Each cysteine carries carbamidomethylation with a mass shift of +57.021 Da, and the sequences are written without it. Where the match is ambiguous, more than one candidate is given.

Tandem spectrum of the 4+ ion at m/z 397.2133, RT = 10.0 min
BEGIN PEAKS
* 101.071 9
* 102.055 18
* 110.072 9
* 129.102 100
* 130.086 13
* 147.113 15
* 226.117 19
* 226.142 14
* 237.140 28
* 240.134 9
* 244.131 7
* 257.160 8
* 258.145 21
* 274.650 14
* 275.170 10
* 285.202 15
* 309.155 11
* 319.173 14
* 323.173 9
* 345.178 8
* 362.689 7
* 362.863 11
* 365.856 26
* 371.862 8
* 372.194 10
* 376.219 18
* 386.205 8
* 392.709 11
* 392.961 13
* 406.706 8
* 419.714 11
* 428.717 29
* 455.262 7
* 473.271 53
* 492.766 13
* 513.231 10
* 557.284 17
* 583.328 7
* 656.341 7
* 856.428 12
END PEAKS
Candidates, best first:
- RKPSNASDKEPTQK - very strong, 99%
PTMs: none
Theoretical neutral mass: 1584.8220 Da
Share of listed intensity explained: 78%
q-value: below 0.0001
Source protein: SAM and SH3 domain-containing protein 3 (Sash3, Q8K352)
Position in protein: 4-17
Fragment annotation:
BEGIN PEAKS
* 101.071 9 <Q immonium>
* 102.055 18 <E immonium>
* 110.072 9 <?>
* 129.102 100 <y(1)-H2O>
* 130.086 13 <y(1)-NH3>
* 147.113 15 <y(1)>
* 226.117 19 <?>
* 226.142 14 <b(4)-H2O^2>
* 237.140 28 <y(4)^2>
* 240.134 9 <?>
* 244.131 7 <int. DK>
* 257.160 8 <y(2)-H2O>
* 258.145 21 <y(2)-NH3>
* 274.650 14 <?>
* 275.170 10 <y(2)>
* 285.202 15 <b(2)>
* 309.155 11 <?>
* 319.173 14 <b(6)-NH3^2>
* 323.173 9 <?>
* 345.178 8 <?>
* 362.689 7 <b(7)-NH3^2>
* 362.863 11 <?>
* 365.856 26 <?>
* 371.862 8 <b(10)^3>
* 372.194 10 <b(10)^3 iso1>
* 376.219 18 <y(3)>
* 386.205 8 <?>
* 392.709 11 <precursor-H2O^4>
* 392.961 13 <precursor-NH3^4>
* 406.706 8 <?>
* 419.714 11 <b(8)-H2O^2>
* 428.717 29 <b(8)^2>
* 455.262 7 <y(4)-H2O>
* 473.271 53 <y(4)>
* 492.766 13 <b(9)^2>
* 513.231 10 <?>
* 557.284 17 <b(10)^2>
* 583.328 7 <b(5)>
* 656.341 7 <b(12)^2>
* 856.428 12 <b(8)>
END PEAKS

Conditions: The origin of the sample is Mus musculus. Conditions of this sample: genotype: wild type; material: spleen; extract: integral membrane fraction (carbonate-extracted); time: adult. The protease here was trypsin.